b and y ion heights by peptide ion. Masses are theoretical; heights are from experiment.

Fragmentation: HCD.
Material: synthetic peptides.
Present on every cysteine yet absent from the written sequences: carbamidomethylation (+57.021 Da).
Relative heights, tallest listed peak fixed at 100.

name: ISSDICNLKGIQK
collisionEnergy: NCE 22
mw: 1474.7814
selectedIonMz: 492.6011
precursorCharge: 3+
mz_array: [147.113, 201.123, 275.171, 403.182, 445.277, 480.768, 537.310, 594.824, 638.340, 681.856, 800.499, 960.530]
intensity_array: [1, 16, 1, 1, 2, 3, 8, 7, 76, 100, 1, 1]
annotation: ["y1", "b2", "y2", "b4", "y4", "y8²⁺", "y9²⁺", "y10²⁺", "y11²⁺", "y12²⁺", "y7", "y8"]

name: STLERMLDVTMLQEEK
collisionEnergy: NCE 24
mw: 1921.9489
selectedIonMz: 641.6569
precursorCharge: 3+
mz_array: [147.113, 189.087, 276.155, 389.194, 405.198, 416.223, 439.718, 473.737, 489.252, 523.271, 533.257, 573.795, 587.315, 639.315, 646.341, 718.355, 746.879, 777.381, 811.400, 831.439, 867.942, 878.429, 946.466, 977.497, 1045.535, 1092.524, 1146.582, 1277.623]
intensity_array: [7, 24, 4, 11, 8, 2, 17, 18, 2, 18, 28, 29, 3, 7, 76, 14, 8, 66, 31, 11, 100, 85, 57, 10, 32, 21, 17, 3]
annotation: ["y1", "b2", "y2", "y6²⁺", "y3", "b7²⁺", "y7²⁺", "b8²⁺", "y8²⁺", "b9²⁺", "y4", "b10²⁺", "b5", "b11²⁺", "y5", "b6", "y12²⁺", "y6", "y13²⁺", "b7", "y14²⁺", "y7", "b8", "y8", "b9", "y9", "b10", "b11"]

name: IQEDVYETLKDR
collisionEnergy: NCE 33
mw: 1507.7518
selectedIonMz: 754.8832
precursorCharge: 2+
mz_array: [175.119, 242.150, 290.146, 371.193, 418.241, 462.743, 486.219, 512.277, 531.325, 569.791, 585.288, 632.373, 634.312, 698.341, 748.351, 761.415, 924.479, 1023.547, 1138.574, 1267.616, 1334.647, 1395.675]
intensity_array: [31, 62, 10, 11, 10, 6, 17, 5, 9, 5, 5, 30, 11, 18, 1, 37, 88, 32, 43, 100, 2, 7]
annotation: ["y1", "b2", "y2", "b3", "y3", "y7²⁺", "b4", "y8²⁺", "y4", "y9²⁺", "b5", "y5", "y10²⁺", "y11²⁺", "b6", "y6", "y7", "y8", "y9", "y10", "b11", "y11"]

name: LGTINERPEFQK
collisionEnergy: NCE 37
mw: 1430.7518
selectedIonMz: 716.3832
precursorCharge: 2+
mz_array: [147.113, 171.113, 272.160, 275.171, 422.240, 505.767, 551.282, 580.807, 628.330, 631.330, 648.335, 659.841, 784.431, 804.436, 881.484, 933.479, 1010.527, 1047.522, 1157.595, 1160.606, 1261.654, 1285.654, 1318.675]
intensity_array: [35, 35, 50, 11, 14, 2, 3, 10, 3, 18, 21, 16, 16, 18, 3, 22, 50, 100, 18, 32, 11, 16, 27]
annotation: ["y1", "b2", "b3", "y2", "y3", "b9²⁺", "y4", "y9²⁺", "b6", "y10²⁺", "y5", "y11²⁺", "b7", "y6", "b8", "y7", "b9", "y8", "b10", "y9", "y10", "b11", "y11"]

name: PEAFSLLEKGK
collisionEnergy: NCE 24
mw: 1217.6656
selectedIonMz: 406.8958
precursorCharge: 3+
mz_array: [147.113, 166.618, 204.134, 227.103, 231.140, 287.682, 298.140, 332.229, 344.224, 387.740, 445.208, 461.272, 461.274, 496.792, 532.240, 536.787, 561.314, 574.356, 645.324, 687.440, 758.408, 774.472, 921.540]
intensity_array: [5, 3, 12, 23, 3, 43, 18, 20, 13, 6, 14, 100, 100, 52, 53, 2, 45, 94, 30, 8, 3, 10, 3]
annotation: ["y1", "y3²⁺", "y2", "b2", "y4²⁺", "y5²⁺", "b3", "y3", "y6²⁺", "y7²⁺", "b4", "y4", "y8²⁺", "y9²⁺", "b5", "b10²⁺", "y10²⁺", "y5", "b6", "y6", "b7", "y7", "y8"]

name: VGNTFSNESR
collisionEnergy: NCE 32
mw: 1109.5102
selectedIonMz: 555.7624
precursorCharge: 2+
mz_array: [157.097, 175.119, 262.151, 271.140, 370.172, 372.188, 391.194, 420.696, 505.237, 506.228, 519.256, 592.269, 739.337, 840.385, 936.406, 954.428, 1011.449]
intensity_array: [18, 7, 18, 18, 2, 11, 8, 1, 21, 4, 1, 98, 100, 46, 4, 18, 62]
annotation: ["b2", "y1", "y2", "b3", "y6²⁺", "b4", "y3", "y7²⁺", "y4", "y9²⁺", "b5", "y5", "y6", "y7", "b9", "y8", "y9"]

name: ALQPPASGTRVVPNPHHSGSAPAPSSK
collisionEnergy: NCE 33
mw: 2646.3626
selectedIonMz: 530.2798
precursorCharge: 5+
mz_array: [147.113, 185.128, 209.618, 234.145, 293.663, 313.187, 321.177, 401.209, 418.230, 489.267, 490.270, 513.254, 539.804, 586.320, 587.317, 616.327, 630.310, 687.331, 714.366, 735.858, 746.717, 779.068, 801.410, 888.442, 1025.501]
intensity_array: [25, 13, 13, 24, 40, 26, 11, 6, 100, 18, 8, 43, 6, 47, 26, 10, 22, 11, 16, 7, 71, 8, 11, 25, 6]
annotation: ["y1", "b2", "y4²⁺", "y2", "y6²⁺", "b3", "y3", "y9²⁺", "y4", "y5", "b10²⁺", "y11²⁺", "b11²⁺", "y6", "b17³⁺", "b18³⁺", "y13²⁺", "y14²⁺", "y22³⁺", "y15²⁺", "y23³⁺", "y24³⁺", "y9", "y10", "y11"]

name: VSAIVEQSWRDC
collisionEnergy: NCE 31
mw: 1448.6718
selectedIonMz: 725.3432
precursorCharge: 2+
mz_array: [179.048, 187.108, 258.145, 294.075, 371.229, 450.177, 470.297, 599.340, 636.256, 723.288, 727.398, 814.430, 851.346, 980.389, 1079.458, 1156.611, 1192.542, 1263.579, 1271.638, 1350.611]
intensity_array: [5, 10, 41, 8, 32, 16, 4, 2, 19, 38, 1, 1, 43, 92, 100, 4, 18, 12, 2, 8]
annotation: ["y1", "b2", "b3", "y2", "b4", "y3", "b5", "b6", "y4", "y5", "b7", "b8", "y6", "y7", "y8", "b10", "y9", "y10", "b11", "y11"]

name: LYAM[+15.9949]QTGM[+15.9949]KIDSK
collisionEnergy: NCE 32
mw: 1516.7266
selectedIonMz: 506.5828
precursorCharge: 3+
mz_array: [147.113, 234.145, 277.155, 348.192, 349.172, 397.707, 448.231, 462.256, 495.227, 512.261, 585.778, 621.297, 642.802, 702.828, 737.386, 794.408, 895.455, 1023.514]
intensity_array: [14, 93, 30, 4, 17, 1, 2, 9, 1, 12, 32, 100, 2, 47, 2, 20, 20, 16]
annotation: ["y1", "y2", "b2", "b3", "y3", "y7²⁺", "y8²⁺", "y4", "b4", "y9²⁺", "y10²⁺", "y11²⁺", "b11²⁺", "y12²⁺", "y6", "y7", "y8", "y9"]

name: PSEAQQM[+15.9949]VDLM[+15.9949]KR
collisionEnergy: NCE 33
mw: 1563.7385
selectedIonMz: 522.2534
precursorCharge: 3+
mz_array: [175.119, 185.092, 303.214, 314.135, 563.333, 590.794, 626.313, 641.289, 678.360, 690.834, 734.350, 777.429]
intensity_array: [74, 48, 18, 33, 24, 22, 49, 58, 71, 40, 100, 37]
annotation: ["y1", "b2", "y2", "b3", "y4", "y9²⁺", "y10²⁺", "b6", "y5", "y11²⁺", "y12²⁺", "y6"]

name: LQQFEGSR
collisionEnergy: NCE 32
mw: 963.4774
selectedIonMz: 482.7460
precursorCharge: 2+
mz_array: [175.119, 242.150, 262.151, 298.145, 319.172, 362.175, 370.208, 426.204, 448.215, 517.277, 595.283, 723.342, 851.401]
intensity_array: [5, 36, 2, 2, 24, 1, 5, 1, 17, 1, 42, 100, 9]
annotation: ["y1", "b2", "y2", "y5²⁺", "y3", "y6²⁺", "b3", "y7²⁺", "y4", "b4", "y5", "y6", "y7"]

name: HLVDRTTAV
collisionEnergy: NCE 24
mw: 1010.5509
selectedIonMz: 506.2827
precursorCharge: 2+
mz_array: [118.086, 189.123, 251.150, 290.171, 350.219, 361.701, 412.225, 437.753, 447.743, 465.246, 547.320, 621.347, 662.347, 761.415, 823.442, 874.499, 894.479]
intensity_array: [2, 2, 77, 1, 8, 1, 10, 1, 29, 4, 5, 1, 15, 100, 2, 36, 2]
annotation: ["y1", "y2", "b2", "y3", "b3", "b6²⁺", "b7²⁺", "y8²⁺", "b8²⁺", "b4", "y5", "b5", "y6", "y7", "b7", "y8", "b8"]